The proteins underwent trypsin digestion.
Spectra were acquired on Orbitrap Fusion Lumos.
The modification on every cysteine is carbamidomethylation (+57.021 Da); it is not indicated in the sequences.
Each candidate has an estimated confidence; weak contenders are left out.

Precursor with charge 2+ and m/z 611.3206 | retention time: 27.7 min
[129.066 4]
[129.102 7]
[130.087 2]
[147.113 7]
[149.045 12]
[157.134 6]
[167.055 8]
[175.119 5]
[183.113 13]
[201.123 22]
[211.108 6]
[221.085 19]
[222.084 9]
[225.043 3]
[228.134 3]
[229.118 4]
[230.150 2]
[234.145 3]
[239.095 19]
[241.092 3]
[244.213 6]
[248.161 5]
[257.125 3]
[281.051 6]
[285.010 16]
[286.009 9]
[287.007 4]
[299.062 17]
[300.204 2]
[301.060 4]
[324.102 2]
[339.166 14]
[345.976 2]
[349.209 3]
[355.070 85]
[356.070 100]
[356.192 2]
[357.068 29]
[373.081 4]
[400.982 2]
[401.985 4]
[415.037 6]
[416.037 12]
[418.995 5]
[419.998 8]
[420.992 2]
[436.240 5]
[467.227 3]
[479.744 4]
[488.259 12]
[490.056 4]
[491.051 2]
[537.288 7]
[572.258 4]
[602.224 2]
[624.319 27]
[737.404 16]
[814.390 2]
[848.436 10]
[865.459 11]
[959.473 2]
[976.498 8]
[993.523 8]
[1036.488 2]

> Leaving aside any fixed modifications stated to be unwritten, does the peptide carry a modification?
No, none.

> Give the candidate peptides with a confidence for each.
EVQQLSTSTTK
Conf.: 0.99

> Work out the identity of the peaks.
| m/z | ion |
|---|---|
| 129.10 | y1-H2O |
| 130.09 | y1-NH3 |
| 147.11 | y1 |
| 201.12 | a2 |
| 211.11 | b2-H2O |
| 229.12 | b2 |
| 230.15 | y2-H2O |
| 248.16 | y2 |
| 339.17 | b3-H2O |
| 349.21 | y3 |
| 356.19 | internal-VQQ |
| 436.24 | y4 |
| 467.23 | b4-H2O |
| 488.26 | y9-H2O^2 |
| 537.29 | y5 |
| 624.32 | y6 |
| 737.40 | y7 |
| 848.44 | y8-NH3 |
| 865.46 | y8 |
| 976.50 | y9-NH3 |
| 993.52 | y9 |

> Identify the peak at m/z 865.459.
Peak at m/z 865.459, assigned y8: the last 8 residues (QLSTSTTK), charge 1+.

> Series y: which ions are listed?
y1, y2, y3, y4, y5, y6, y7, y8 and y9.

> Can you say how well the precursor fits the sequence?
The m/z calculates to 611.3197, so the error is +1.5 ppm.